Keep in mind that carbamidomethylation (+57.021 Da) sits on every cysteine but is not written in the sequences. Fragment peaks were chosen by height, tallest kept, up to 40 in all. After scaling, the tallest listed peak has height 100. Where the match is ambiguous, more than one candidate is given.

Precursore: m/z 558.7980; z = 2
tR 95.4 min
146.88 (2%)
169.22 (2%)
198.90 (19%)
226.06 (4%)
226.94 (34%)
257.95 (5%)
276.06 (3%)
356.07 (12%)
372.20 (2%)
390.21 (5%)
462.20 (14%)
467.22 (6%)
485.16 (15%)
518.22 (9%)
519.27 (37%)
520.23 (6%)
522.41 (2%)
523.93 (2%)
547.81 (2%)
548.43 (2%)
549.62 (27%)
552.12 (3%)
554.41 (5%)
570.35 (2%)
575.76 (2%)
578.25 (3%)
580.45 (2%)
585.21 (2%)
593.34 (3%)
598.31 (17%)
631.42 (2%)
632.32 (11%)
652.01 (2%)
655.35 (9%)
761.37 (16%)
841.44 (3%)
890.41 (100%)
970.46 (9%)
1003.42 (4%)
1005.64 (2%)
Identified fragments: y2 +EK 276.06, y3 +W 462.20, y4 +G 519.27, y5 +L 632.32, y6 +E 761.37, y7 +E 890.41, y8 +L 1003.42, b3 +ILE 356.07, b4 +E 485.16, b5 +L 598.31, b6 +G 655.35, b7 +W 841.44, b8 +E 970.46, y6-H2O²⁺ 372.20, b4-H2O 467.22, a5 570.35, prec-H2O²⁺ 549.62, y4 iso1 520.23
Best hit: ILEELGWEK
Match confidence: 99%
Modified residues: none
Elemental formula: C52H81N11O16
Theoretical neutral mass: 1115.5863 Da
Precursor mass error: -4.3 ppm
Share of listed intensity explained: 72%
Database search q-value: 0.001
Protein match: MvhD6: methyl-viologen-reducing hydrogenase, delta subunit (mvhD6, K0NHG8)
Protein's organism: Desulfobacula toluolica
Measured neutral mass: 1115.581 Da
Stretches of unproven order: none

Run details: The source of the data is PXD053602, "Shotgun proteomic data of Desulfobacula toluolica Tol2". Organism(s): Desulfobacula toluolica Tol2. Cell pellets lysed in urea/thiourea buffer, reduced, alkylated, trypsin digested in solution; 1 µg peptides separated by nanoLC (25 cm C18, 240-min gradient) and analysed on an amaZon speed ETD ion trap, positive mode, top-20 MS/MS. Peptides were produced with trypsin as the protease. MS used: Bruker Daltonics amaZon series. Fragment m/z values are accurate only to about 0.5.